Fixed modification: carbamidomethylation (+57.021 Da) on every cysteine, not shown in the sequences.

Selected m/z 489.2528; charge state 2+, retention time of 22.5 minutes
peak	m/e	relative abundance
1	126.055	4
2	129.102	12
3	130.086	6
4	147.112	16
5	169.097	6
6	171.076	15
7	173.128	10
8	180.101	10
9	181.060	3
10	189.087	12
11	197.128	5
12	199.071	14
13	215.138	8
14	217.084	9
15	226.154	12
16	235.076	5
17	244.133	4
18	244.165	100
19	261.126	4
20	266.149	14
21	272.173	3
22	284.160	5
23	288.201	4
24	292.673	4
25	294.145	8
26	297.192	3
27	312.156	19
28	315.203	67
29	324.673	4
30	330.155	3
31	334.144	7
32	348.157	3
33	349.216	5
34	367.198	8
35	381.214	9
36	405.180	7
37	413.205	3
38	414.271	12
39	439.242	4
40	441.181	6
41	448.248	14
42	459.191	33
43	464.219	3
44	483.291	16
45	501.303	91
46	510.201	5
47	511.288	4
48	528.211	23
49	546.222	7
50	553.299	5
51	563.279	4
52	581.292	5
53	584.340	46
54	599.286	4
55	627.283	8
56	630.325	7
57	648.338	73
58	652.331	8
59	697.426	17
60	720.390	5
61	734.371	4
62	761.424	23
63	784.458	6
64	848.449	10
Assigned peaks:
129.10,y1-H2O
130.09,y1-NH3
147.11,y1
169.10,AP internal
189.09,a2
199.07,b2-H2O
217.08,b2
226.15,y2-H2O
235.08,M(ox)S internal
244.17,y2
261.13,LM(ox) internal
292.67,y6-CH4SO++
297.19,y3-H2O
312.16,b3-H2O
315.20,y3
324.67,y6++
334.14,M(ox)SV internal
348.16,SLM(ox) internal
349.22,y7-CH4SO++
381.21,y7++
405.18,M(ox)SVA internal
413.21,b4-CH4SO
414.27,y4
459.19,b4-H2O
483.29,y5-H2O
501.30,y5
546.22,b5-H2O
584.34,y6-CH4SO
630.33,y6-H2O
648.34,y6
697.43,y7-CH4SO
761.42,y7
784.46,y8-CH4SO
848.45,y8
Proposed peptide: ESLM(ox)SVAPK (very high)
Modifications: oxidation on M4; Precursor mass error: +1.1 ppm; Explained intensity: 77%; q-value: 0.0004; From protein: 4-aminobutyrate aminotransferase, mitochondrial (Abat, P50554); Taxon: Rattus norvegicus; Order taken from the database: none

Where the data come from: The origin of the sample is Rattus norvegicus. Peptides were generated by digestion with trypsin. Note that the data were acquired on Orbitrap Exploris 480 with HCD fragmentation.